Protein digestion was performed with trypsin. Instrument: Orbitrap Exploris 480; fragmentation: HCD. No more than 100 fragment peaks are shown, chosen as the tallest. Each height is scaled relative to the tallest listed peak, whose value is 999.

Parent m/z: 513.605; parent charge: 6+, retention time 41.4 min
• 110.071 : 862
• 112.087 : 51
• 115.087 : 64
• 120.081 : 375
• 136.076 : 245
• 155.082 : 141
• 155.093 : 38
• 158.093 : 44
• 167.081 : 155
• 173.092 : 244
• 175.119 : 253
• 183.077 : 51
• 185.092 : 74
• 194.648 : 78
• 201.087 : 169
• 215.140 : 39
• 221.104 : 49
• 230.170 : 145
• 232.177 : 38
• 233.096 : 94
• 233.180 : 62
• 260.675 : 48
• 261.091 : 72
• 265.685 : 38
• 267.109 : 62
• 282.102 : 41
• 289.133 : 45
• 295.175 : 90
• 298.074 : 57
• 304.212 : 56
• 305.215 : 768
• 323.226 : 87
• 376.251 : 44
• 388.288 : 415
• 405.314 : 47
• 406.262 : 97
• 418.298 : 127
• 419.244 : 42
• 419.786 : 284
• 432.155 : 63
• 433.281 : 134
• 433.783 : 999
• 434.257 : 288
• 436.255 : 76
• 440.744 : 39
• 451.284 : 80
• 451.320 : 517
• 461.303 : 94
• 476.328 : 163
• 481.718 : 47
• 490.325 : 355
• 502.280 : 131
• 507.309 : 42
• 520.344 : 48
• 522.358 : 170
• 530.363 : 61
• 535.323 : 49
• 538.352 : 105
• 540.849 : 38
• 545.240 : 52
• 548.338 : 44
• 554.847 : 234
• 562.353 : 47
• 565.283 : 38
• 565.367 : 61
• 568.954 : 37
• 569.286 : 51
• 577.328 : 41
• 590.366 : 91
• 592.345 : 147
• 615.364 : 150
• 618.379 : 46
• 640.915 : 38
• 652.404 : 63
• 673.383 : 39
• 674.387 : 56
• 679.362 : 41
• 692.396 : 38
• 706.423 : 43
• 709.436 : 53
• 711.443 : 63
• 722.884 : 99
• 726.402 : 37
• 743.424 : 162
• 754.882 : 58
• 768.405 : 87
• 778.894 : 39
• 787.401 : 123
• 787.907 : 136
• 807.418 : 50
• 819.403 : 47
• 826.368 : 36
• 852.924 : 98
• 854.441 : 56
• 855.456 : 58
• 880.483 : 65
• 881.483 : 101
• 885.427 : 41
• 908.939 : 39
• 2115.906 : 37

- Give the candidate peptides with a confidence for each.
  [TMTpro]-EK[TMTpro]LEAEMEAARHEHQLM[Oxidation]LMR (prob. 0.99)

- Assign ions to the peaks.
  H immonium = 110.071, R-NH3 immonium = 112.087, y1-NH3 = 158.093, y1 = 175.119, y2-NH3 = 289.133, tag ion = 305.215, a1 = 406.262, y3 = 419.244, b2 2+ = 433.783, b1 = 434.257, b3 2+ = 490.325, y4-CH4SO = 502.280, b4 2+ = 554.847, b5 2+ = 590.366, y5-CH4SO = 615.364, y5 = 679.362, y12-CH4SO 2+ = 722.884, y6-CH4SO = 743.424, y12 2+ = 754.882, y13-CH4SO 2+ = 787.401, y13-CH4SO 2+ isotope = 787.907, y6 = 807.418, y13 2+ = 819.403, y7-CH4SO = 880.483

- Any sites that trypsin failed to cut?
  2 found, after K2 and R11.

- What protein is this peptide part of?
  Paraspeckle component 1 (PSPC1, Q8WXF1), residues 302 to 321.

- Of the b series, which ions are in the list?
  b1, b2, b3, b4 and b5.

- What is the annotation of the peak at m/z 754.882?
  The peak at m/z 754.882 comes from y12 2+, that is, the last 12 residues (AARHEHQLMLMR), charge 2+.